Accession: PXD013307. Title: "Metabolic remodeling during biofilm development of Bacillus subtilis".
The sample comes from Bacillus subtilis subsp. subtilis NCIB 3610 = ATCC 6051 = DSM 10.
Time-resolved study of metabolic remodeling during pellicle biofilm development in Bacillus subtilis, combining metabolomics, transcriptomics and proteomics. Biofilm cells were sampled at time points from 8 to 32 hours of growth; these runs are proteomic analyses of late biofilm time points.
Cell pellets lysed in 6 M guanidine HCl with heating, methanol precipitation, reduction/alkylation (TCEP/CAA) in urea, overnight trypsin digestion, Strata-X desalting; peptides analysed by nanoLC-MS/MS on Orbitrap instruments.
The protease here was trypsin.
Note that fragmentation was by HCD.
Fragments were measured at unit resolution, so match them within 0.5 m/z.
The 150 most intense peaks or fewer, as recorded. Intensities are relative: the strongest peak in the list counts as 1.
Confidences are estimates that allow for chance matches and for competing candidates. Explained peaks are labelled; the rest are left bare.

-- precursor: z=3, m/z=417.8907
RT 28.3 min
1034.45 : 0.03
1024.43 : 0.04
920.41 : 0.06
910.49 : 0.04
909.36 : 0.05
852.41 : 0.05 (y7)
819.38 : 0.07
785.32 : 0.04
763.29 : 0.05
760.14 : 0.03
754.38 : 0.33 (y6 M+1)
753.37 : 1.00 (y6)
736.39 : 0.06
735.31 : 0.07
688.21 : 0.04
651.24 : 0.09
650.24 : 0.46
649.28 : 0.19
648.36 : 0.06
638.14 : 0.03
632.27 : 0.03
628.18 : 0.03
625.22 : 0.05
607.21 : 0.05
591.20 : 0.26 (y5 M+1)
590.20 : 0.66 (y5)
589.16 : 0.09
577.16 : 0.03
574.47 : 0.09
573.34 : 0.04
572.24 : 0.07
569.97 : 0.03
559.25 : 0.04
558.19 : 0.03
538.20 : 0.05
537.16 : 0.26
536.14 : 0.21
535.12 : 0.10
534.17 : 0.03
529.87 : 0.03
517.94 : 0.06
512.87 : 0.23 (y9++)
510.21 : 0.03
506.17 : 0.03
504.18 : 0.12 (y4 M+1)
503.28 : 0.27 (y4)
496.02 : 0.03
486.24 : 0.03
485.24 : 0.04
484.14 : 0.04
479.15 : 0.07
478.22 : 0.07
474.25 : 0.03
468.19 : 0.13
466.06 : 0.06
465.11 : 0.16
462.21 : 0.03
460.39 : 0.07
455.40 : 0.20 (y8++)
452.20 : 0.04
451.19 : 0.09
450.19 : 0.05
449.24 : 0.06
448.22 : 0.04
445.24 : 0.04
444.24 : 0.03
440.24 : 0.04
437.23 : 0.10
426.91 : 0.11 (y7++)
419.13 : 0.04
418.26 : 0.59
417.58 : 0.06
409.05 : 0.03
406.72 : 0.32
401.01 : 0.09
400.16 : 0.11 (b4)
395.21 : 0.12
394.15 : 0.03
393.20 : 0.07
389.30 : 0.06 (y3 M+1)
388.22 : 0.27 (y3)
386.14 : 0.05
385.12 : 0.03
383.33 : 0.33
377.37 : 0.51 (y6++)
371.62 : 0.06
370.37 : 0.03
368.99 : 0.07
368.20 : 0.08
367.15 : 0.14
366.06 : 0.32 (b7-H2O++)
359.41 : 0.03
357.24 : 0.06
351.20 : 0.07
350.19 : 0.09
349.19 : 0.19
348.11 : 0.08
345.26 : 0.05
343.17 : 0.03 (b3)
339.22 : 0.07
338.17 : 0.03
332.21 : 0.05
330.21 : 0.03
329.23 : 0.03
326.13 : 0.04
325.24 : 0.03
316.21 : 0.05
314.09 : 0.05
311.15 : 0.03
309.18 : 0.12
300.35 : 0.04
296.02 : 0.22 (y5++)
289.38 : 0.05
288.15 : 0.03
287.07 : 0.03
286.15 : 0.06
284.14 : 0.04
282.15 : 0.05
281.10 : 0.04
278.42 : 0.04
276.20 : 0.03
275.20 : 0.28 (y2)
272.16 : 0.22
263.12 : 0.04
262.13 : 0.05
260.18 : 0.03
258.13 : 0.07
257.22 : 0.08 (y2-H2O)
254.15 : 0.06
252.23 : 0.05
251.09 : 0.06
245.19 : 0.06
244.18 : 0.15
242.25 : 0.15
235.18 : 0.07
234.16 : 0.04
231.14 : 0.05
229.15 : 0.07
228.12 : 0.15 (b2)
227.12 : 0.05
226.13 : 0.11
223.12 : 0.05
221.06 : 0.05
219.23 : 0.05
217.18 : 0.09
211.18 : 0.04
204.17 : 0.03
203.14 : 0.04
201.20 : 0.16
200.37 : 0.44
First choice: NIDGVYSDLKK
Estimated confidence: 0.99
Mods: none; Formula: C55H90N14O19; Monoisotopic mass: 1250.6507 Da; Precursor error: -0.3 ppm; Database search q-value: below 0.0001; Protein: Rap phosphatase (rapP, R9RWQ9); Neutral mass: 1250.650 Da; Stretches of unproven order: N1-I2